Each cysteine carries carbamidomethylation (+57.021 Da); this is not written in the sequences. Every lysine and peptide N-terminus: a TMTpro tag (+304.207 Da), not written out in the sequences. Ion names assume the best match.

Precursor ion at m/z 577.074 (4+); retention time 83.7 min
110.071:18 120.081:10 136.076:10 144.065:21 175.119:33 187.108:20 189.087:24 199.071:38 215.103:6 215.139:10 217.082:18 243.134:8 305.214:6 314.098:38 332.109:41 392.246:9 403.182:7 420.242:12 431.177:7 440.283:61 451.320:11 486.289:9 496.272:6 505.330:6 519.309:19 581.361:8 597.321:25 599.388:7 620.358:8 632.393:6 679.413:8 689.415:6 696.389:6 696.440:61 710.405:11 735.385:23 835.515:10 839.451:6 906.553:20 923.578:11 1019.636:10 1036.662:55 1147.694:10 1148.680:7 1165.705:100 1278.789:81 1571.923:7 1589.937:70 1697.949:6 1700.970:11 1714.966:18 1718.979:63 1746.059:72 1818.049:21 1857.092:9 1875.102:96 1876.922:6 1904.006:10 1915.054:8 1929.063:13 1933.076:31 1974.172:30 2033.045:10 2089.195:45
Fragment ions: 175.119 [y1], 599.388 [y5], 696.440 [y6], 923.578 [y8], 1036.662 [y9], 1165.705 [y10], 1278.789 [y11], 420.242 [b1], 735.385 [b4], 679.413 [y6-NH3], 835.515 [y7-NH3], 906.553 [y8-NH3], 1019.636 [y9-NH3], 1147.694 [y10-H2O], 1148.680 [y10-NH3], 392.246 [a1], 136.076 [Imm-Y], 305.214 [whole tag]
Peptide call: DTDVEYLEIARPPLTLR
Match confidence: 98%
Modified residues: only the fixed ones | Monoisotopic mass: 2304.2650 Da | Matched intensity: 33% | Bonds covered: 9 of 16 | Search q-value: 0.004 | Species: Rattus norvegicus | Neutral mass: 2304.267 Da | Order not shown by the fragments: T2-V4, E5-Y6, A10-R11, P13-L16

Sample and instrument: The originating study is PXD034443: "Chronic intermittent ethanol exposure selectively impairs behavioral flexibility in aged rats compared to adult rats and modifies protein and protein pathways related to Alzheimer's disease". Organism(s): Rattus norvegicus. Sample details: material: hippocampus; time: young adult (8 weeks old at start); tmt mix: ethanol gavage and water gavage rats; fraction: 1. Digestion: trypsin. Instrument | Q Exactive HF.